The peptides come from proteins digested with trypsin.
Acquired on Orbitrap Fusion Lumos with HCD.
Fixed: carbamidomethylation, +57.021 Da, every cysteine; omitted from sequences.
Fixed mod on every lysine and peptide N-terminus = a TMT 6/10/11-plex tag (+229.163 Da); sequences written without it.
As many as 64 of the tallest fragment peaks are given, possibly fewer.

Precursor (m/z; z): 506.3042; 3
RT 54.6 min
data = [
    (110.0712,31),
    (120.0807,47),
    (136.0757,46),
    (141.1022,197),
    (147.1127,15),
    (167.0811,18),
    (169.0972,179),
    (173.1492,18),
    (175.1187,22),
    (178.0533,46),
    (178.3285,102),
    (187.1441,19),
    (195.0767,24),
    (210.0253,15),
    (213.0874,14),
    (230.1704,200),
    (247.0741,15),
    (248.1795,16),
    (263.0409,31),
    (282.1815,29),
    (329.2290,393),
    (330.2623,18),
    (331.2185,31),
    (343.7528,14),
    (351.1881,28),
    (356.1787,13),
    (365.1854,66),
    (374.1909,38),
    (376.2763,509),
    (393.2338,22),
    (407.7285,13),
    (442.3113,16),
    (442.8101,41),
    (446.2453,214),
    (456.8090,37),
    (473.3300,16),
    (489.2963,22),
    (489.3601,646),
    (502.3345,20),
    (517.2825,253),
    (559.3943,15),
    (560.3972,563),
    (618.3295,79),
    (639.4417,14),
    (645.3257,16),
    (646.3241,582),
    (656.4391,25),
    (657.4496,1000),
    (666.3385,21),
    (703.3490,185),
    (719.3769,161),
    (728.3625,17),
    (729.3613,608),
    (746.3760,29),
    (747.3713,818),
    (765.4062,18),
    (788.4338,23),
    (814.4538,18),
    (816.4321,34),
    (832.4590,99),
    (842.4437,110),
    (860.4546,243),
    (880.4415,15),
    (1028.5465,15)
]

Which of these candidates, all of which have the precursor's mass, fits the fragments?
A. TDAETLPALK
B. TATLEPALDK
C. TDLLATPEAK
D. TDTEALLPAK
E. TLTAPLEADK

The answer is A, TDAETLPALK. Matches (b and y ions) = 12 for A, 2 for B, 3 for C, 7 for D and 2 for E.

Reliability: very high
Peak labels:
- 141.1022: int PA-CO
- 169.0972: int PA
- 230.1704: intact tag
- 282.1815: int LPA
- 329.2290: y4++
- 331.2185: b1
- 376.2763: y1
- 446.2453: b2
- 489.3601: y2
- 517.2825: b3
- 560.3972: y3
- 618.3295: a4
- 639.4417: y4-H2O
- 646.3241: b4
- 657.4496: y4
- 719.3769: a5
- 729.3613: b5-H2O
- 747.3713: b5
- 832.4590: a6
- 842.4437: b6-H2O
- 860.4546: b6
- 1028.5465: b8